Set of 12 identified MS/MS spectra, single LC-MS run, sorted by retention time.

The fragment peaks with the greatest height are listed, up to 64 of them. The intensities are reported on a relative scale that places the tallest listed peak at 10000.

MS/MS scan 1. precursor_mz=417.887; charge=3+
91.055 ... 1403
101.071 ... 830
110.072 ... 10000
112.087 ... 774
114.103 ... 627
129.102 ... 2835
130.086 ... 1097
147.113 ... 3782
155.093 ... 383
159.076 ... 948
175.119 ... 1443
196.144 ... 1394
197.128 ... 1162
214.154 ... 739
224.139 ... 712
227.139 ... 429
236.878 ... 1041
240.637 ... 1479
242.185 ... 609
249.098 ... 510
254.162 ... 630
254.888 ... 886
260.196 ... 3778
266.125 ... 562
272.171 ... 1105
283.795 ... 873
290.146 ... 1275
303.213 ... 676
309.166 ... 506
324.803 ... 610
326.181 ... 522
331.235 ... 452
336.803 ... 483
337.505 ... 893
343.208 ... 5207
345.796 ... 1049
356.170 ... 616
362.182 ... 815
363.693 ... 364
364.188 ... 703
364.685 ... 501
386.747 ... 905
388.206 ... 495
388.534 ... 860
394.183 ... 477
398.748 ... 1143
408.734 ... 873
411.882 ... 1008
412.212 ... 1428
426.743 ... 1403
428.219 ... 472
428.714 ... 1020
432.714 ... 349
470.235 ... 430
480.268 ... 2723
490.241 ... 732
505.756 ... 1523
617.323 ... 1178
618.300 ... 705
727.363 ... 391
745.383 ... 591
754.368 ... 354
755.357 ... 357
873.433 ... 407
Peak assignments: 101.071: a1, 110.072: imm(H), 112.087: imm(R-NH3), 214.154: a2, 224.139: b2-H2O, 240.637: y4++, 254.162: internal PR, 266.125: internal HQ, 309.166: y5++, 326.181: y3-NH3, 337.505: y8+++, 343.208: y3, 362.182: b3-NH3, 364.685: y6-NH3++, 394.183: internal HQQ, 411.882: parent-H2O+++, 412.212: parent-NH3+++, 428.714: y7-NH3++, 480.268: y4, 490.241: b4-NH3, 505.756: y8++, 617.323: y5, 618.300: b5-NH3, 745.383: y6, 754.368: b6-H2O, 755.357: b6-NH3, 873.433: y7
Match: QLHQQHHPRA (firm)
Neutral mass: 1250.639 Da

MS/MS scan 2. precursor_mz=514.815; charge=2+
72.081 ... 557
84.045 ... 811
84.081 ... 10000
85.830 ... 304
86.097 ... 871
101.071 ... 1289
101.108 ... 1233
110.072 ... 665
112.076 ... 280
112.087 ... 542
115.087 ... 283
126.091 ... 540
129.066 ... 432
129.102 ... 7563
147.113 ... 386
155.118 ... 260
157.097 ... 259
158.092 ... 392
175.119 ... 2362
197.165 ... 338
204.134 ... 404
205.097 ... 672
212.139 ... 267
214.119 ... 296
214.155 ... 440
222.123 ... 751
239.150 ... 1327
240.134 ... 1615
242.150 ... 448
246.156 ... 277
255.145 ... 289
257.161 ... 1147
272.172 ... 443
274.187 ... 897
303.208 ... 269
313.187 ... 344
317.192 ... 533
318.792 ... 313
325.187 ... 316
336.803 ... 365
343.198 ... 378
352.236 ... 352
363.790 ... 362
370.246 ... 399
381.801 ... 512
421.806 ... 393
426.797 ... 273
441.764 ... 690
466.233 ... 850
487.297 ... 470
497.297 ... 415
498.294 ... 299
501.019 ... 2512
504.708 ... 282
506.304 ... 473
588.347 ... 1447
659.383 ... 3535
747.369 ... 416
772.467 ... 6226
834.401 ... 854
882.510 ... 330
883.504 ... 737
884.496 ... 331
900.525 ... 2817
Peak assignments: 72.081: imm(V), 84.045: imm(E-H2O), 84.081: imm(K-NH3), 86.097: imm(L/I), 101.071: a1, 101.108: imm(K), 112.087: imm(R-NH3), 158.092: y1-NH3, 175.119: y1, 239.150: b2-H2O, 240.134: b2-NH3, 257.161: b2, 274.187: y2, 352.236: b3-H2O, 370.246: b3, 506.304: parent-NH3++, 659.383: y5, 772.467: y6
Match: QKLQEKVR (good)
Neutral mass: 1027.615 Da

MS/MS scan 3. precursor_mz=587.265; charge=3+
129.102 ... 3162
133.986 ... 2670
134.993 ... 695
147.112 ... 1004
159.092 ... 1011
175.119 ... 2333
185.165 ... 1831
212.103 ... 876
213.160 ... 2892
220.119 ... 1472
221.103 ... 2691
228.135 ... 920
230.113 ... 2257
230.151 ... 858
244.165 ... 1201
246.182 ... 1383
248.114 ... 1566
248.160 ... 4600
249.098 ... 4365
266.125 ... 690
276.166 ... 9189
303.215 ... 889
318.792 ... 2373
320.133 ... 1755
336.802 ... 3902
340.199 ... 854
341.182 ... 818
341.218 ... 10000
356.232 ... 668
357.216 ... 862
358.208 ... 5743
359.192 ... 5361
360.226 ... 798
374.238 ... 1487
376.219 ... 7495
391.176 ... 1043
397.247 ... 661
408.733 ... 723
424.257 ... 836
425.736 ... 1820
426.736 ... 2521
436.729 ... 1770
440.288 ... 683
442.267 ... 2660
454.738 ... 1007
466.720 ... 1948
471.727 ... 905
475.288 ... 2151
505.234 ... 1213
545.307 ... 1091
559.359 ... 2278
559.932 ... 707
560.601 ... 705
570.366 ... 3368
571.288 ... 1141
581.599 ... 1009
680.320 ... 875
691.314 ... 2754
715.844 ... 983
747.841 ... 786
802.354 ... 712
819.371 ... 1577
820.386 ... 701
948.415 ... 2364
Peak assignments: 159.092: imm(W), 175.119: y1, 248.114: b2-H2O, 249.098: b2-NH3, 266.125: b2, 276.166: y2, 320.133: b3-NH3, 391.176: b4-NH3, 505.234: y4, 691.314: y5, 747.841: y12++, 802.354: y6-NH3, 819.371: y6, 948.415: y7
Match: QHAAM(ox)EKEQWNDTR (firm)
Neutral mass: 1758.773 Da

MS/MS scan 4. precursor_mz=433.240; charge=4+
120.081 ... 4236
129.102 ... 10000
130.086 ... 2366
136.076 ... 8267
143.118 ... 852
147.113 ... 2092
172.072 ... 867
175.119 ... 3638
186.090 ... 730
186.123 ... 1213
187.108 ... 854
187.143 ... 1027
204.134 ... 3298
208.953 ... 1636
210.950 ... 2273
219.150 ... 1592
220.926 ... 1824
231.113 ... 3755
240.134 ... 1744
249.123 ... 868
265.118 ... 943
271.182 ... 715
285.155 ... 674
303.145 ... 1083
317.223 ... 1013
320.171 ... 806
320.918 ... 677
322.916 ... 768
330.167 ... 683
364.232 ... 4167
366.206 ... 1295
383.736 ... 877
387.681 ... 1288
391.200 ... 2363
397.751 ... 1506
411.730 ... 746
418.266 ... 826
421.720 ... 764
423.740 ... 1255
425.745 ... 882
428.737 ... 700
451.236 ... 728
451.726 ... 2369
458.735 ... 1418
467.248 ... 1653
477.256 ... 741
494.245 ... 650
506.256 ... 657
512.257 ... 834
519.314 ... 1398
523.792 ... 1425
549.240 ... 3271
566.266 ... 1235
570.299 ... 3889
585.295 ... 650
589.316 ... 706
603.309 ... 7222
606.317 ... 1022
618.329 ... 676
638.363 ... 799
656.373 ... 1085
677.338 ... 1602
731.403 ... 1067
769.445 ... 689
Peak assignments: 129.102: y1-H2O, 130.086: y1-NH3, 136.076: imm(Y), 147.113: y1, 186.123: y2-H2O, 187.108: y2-NH3, 204.134: y2, 285.155: internal NGI, 303.145: b2-NH3, 317.223: y3, 320.171: b2, 330.167: b5-H2O++, 364.232: internal IIH, 387.681: b6-NH3++, 418.266: y4, 428.737: parent-H2O++++, 519.314: y5, 549.240: b4, 606.317: b10++, 638.363: y6-H2O, 656.373: y6, 677.338: b5
Match: YRNDKNGIIHTTIGK (firm)
Neutral mass: 1728.931 Da

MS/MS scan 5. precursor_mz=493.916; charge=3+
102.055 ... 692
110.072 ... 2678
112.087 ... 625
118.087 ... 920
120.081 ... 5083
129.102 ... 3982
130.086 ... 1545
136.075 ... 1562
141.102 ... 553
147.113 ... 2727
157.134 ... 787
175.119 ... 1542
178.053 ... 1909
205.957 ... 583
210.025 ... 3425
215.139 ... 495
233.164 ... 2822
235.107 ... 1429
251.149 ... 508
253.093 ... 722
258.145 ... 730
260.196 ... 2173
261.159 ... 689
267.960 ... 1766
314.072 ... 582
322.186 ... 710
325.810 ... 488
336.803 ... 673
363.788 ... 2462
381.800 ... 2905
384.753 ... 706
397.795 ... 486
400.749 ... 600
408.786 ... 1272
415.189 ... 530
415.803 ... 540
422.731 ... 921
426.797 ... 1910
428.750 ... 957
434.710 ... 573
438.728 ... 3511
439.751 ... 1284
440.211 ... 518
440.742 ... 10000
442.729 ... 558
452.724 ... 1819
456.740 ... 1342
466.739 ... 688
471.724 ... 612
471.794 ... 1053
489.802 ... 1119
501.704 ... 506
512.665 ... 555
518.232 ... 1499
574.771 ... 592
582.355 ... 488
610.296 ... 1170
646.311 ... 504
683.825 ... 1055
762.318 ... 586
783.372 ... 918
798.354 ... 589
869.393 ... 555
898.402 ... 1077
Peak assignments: 102.055: imm(E), 110.072: imm(H), 120.081: imm(F), 129.102: y1-H2O, 130.086: y1-NH3, 147.113: y1, 233.164: a2, 258.145: y2-NH3, 261.159: b2, 322.186: internal ALH, 518.232: y8++, 574.771: y9++, 610.296: y10++, 646.311: y5, 683.825: y11++, 783.372: y6, 898.402: y7
Match: LFALHDHNEQQK (firm)
Neutral mass: 1478.726 Da

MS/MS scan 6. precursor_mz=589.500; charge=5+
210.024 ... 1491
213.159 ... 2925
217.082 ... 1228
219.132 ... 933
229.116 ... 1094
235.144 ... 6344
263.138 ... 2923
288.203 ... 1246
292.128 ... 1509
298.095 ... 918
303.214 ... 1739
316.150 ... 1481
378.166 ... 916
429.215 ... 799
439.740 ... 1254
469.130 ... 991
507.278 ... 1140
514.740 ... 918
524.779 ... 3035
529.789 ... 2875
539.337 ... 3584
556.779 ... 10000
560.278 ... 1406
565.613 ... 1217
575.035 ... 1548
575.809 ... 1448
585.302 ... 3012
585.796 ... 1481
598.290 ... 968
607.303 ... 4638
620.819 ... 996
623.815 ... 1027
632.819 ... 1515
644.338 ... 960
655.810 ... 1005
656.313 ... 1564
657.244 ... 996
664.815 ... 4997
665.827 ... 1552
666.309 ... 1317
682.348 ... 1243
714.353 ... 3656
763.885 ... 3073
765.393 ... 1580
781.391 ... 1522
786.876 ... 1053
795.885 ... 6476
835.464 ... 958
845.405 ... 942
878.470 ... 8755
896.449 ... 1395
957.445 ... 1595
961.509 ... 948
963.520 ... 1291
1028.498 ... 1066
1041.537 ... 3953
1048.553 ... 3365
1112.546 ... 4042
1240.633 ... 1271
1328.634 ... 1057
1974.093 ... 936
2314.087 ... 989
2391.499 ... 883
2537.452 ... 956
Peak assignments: 213.159: b2, 217.082: internal DT, 235.144: internal YV-CO, 263.138: internal YV, 292.128: internal YQ, 303.214: y2, 316.150: internal VDT, 378.166: internal YVD, 439.740: b9++, 524.779: y9-CH4SO++, 556.779: y9++, 585.302: b11++, 598.290: y10-H2O++, 607.303: y10++, 620.819: b12++, 632.819: y11-CH4SO++, 644.338: y5-CH4SO, 655.810: y11-H2O++, 656.313: y11-NH3++, 664.815: y11++, 682.348: y12-CH4SO++, 714.353: y12++, 763.885: y13-CH4SO++, 781.391: y6-CH4SO, 786.876: y13-H2O++, 795.885: y13++, 845.405: y6, 878.470: b9, 1041.537: b10, 1048.553: y9-CH4SO, 1112.546: y9, 1240.633: b12, 1328.634: y11
Match: IVGIHTEGAYQAIYVDTPGLHM(ox)EEKR (good)
Neutral mass: 2942.464 Da

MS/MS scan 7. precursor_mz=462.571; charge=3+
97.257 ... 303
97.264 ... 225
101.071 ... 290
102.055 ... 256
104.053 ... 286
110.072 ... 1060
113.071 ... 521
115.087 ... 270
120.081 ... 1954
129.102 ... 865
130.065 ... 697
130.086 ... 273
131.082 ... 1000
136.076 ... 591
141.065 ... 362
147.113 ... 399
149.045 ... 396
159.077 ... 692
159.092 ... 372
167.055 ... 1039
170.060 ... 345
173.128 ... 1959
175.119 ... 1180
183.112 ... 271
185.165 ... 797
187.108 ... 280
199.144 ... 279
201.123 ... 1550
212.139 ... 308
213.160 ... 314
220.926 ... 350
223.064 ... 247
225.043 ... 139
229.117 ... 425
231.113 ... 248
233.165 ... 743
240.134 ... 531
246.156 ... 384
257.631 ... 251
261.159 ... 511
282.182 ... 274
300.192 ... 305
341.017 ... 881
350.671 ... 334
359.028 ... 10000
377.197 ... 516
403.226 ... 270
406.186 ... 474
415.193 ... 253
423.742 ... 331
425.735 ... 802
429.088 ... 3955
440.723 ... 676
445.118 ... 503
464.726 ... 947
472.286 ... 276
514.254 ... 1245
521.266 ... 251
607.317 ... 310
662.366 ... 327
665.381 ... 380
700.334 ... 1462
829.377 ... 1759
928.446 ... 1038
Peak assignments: 102.055: imm(E), 104.053: imm(M), 110.072: imm(H), 131.082: a2, 141.065: b2-H2O, 159.077: b2, 159.092: imm(W), 175.119: y1, 240.134: b3-H2O, 246.156: y2, 257.631: y4++, 282.182: internal VSL-H2O, 300.192: internal VSL, 350.671: y5++, 377.197: y3, 406.186: y6-H2O++, 415.193: y6++, 464.726: y7++, 514.254: y4, 521.266: y8++, 700.334: y5, 829.377: y6, 928.446: y7
Match: GTVSLVEWHMAR (firm)
Neutral mass: 1384.691 Da

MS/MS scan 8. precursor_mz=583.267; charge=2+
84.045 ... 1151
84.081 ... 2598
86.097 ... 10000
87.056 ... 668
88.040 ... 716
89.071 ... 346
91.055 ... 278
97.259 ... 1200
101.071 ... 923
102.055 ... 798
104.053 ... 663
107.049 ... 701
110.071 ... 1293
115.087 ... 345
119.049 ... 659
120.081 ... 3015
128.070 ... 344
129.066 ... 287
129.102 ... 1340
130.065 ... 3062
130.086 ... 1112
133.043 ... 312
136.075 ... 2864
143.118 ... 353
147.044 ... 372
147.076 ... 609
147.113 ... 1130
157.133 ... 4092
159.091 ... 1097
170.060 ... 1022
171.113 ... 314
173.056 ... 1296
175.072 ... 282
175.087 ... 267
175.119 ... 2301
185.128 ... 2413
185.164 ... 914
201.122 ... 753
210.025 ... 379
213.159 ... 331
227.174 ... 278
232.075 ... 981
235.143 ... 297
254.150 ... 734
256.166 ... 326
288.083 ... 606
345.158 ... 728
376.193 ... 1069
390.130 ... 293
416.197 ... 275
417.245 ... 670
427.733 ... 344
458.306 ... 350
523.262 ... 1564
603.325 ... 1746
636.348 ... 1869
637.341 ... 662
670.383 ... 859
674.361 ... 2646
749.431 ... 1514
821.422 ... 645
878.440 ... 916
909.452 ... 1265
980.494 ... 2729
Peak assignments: 84.045: imm(E-H2O), 86.097: imm(L/I), 88.040: a1, 102.055: imm(E), 120.081: imm(F), 159.091: imm(W), 173.056: b2, 175.119: y1, 288.083: b3, 417.245: y3, 603.325: y4, 674.361: y5, 821.422: y6
Match: DGDGFAWLER (firm)
Neutral mass: 1164.519 Da

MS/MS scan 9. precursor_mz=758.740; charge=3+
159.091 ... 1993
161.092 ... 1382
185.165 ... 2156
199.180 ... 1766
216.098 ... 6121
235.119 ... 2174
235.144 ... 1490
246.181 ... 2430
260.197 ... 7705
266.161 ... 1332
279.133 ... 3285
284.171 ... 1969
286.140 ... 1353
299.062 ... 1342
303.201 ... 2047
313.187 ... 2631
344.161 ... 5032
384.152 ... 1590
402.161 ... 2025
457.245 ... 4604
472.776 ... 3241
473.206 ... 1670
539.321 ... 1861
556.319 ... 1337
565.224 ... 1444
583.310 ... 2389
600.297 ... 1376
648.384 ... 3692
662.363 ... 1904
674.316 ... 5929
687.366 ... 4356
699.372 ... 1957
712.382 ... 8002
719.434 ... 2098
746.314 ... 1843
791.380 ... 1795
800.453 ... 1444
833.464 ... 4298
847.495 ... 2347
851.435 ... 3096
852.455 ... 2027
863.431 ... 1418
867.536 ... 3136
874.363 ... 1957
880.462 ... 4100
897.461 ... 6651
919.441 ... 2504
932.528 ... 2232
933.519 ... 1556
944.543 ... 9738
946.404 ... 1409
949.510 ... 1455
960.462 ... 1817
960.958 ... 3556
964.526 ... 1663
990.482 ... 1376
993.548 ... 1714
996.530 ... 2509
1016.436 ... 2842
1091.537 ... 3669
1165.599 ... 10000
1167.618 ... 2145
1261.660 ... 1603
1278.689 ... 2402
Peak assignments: 216.098: b2, 266.161: y2-H2O, 284.171: y2, 286.140: internal IGD, 648.384: y6-CH4SO, 662.363: b6, 712.382: y6, 833.464: y8-CH4SO, 880.462: b8, 897.461: y8, 932.528: y9-CH4SO, 993.548: b9, 996.530: y9, 1165.599: b11, 1261.660: b12-NH3, 1278.689: b12
Match: TNVPHIFAIGDIVGQPM(ox)LAHK (good)
Neutral mass: 2273.198 Da

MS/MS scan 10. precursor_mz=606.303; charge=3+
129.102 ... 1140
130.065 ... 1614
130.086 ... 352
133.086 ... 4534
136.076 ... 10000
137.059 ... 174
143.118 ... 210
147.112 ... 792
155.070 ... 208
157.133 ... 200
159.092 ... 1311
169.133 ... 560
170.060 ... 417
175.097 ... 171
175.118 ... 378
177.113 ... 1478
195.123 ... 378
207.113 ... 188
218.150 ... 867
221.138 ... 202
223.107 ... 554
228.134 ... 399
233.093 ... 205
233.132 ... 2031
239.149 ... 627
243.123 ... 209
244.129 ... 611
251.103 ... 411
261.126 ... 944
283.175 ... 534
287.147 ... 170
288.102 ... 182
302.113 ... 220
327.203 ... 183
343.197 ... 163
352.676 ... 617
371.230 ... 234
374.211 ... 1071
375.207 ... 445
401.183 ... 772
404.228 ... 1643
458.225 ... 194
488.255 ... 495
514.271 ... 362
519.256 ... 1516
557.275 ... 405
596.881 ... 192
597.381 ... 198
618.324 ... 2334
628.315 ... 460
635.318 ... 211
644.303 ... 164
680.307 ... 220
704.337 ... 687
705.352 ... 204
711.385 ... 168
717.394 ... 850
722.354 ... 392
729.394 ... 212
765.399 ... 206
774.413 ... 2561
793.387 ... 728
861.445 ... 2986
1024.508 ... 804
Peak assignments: 129.102: y1-H2O, 130.086: y1-NH3, 136.076: imm(Y), 147.112: y1, 159.092: imm(W), 218.150: y2, 223.107: internal YS-CO, 228.134: internal IGG, 233.093: internal YS-H2O, 233.132: a2, 244.129: internal SGV, 251.103: internal YS, 261.126: b2, 302.113: internal DW, 343.197: internal SGVV, 374.211: b3, 401.183: internal VDW, 404.228: y3, 488.255: b5, 519.256: y4, 618.324: y5, 635.318: b6, 704.337: b7-H2O, 717.394: y6, 722.354: b7, 729.394: b8-CH4SO, 765.399: a8, 774.413: y7, 793.387: b8, 861.445: y8, 1024.508: y9
Match: M(ox)IIGGFSAYSGVVDWAK (firm)
Neutral mass: 1815.887 Da

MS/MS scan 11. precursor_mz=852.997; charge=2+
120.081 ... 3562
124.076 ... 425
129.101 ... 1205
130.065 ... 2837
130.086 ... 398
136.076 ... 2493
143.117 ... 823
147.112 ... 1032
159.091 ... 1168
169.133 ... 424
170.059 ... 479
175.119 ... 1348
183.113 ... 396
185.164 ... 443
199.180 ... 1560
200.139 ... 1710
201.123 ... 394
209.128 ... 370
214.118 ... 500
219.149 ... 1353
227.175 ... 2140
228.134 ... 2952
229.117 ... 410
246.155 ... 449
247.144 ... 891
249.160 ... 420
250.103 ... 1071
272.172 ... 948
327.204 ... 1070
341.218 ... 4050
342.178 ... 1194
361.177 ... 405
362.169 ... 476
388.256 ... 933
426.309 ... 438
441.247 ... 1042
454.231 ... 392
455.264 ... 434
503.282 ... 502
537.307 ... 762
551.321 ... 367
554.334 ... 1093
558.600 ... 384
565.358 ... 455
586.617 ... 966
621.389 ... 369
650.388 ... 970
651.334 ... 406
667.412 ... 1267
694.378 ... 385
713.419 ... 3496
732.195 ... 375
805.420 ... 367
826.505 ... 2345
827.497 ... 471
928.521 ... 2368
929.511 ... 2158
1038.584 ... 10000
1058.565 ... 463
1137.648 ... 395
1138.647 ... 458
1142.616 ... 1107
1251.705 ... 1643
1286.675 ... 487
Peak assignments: 129.101: y1-H2O, 130.086: y1-NH3, 147.112: y1, 199.180: a2, 200.139: internal LN-CO, 201.123: internal DL-CO, 214.118: internal NV, 227.175: b2, 228.134: internal LN, 229.117: internal DL, 327.204: internal INV, 341.218: b3, 342.178: internal NIN, 388.256: y3, 441.247: internal NINV, 454.231: internal PLDQ, 455.264: internal LNIN, 503.282: y4, 551.321: b5-NH3, 650.388: b6-NH3, 651.334: internal PDLPLD, 667.412: b6, 713.419: y6, 826.505: y7, 1038.584: y9, 1137.648: y10, 1138.647: y10 iso1, 1251.705: y11
Match: ILNINVPDLPLDQIK (firm)
Neutral mass: 1703.979 Da

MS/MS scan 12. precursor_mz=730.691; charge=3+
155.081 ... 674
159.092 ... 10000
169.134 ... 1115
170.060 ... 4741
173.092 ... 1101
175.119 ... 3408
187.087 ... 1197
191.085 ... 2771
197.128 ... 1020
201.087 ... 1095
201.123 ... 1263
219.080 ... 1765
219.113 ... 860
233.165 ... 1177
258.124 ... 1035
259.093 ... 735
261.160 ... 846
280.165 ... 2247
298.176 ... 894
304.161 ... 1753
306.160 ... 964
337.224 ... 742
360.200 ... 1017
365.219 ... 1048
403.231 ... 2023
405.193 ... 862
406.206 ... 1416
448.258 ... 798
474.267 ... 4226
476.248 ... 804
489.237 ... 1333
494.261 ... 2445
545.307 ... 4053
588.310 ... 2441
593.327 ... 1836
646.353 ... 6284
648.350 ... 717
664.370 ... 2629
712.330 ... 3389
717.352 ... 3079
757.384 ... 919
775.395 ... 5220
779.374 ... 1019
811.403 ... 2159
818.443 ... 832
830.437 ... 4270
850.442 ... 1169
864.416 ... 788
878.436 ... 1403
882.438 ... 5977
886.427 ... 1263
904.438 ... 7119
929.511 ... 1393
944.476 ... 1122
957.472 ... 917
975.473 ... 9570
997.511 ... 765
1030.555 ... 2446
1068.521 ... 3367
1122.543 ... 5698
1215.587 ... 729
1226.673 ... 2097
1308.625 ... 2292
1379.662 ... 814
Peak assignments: 155.081: b2-CH4SO, 159.092: imm(W), 173.092: internal TA, 175.119: y1, 191.085: a2, 201.087: internal AE, 219.080: b2, 219.113: internal FA, 258.124: internal AW, 259.093: internal EE, 304.161: y2, 365.219: internal PGPL, 403.231: y3, 405.193: internal AWF, 406.206: b5-CH4SO, 474.267: y4, 494.261: internal PGPLE, 545.307: y5, 593.327: internal PGPLEV, 646.353: y6, 712.330: b7, 757.384: y7-H2O, 775.395: y7, 811.403: b8, 818.443: b9-CH4SO, 882.438: b9, 886.427: y8-H2O, 904.438: y8, 957.472: y9-H2O, 975.473: y9, 1068.521: b10, 1122.543: y10, 1215.587: b11, 1308.625: y11, 1379.662: y12
Match: M(ox)APGPLEVAWFAEETAAVER (firm)
Neutral mass: 2189.051 Da

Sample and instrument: Proteins were cut into peptides with trypsin. Fragment ions were generated by HCD.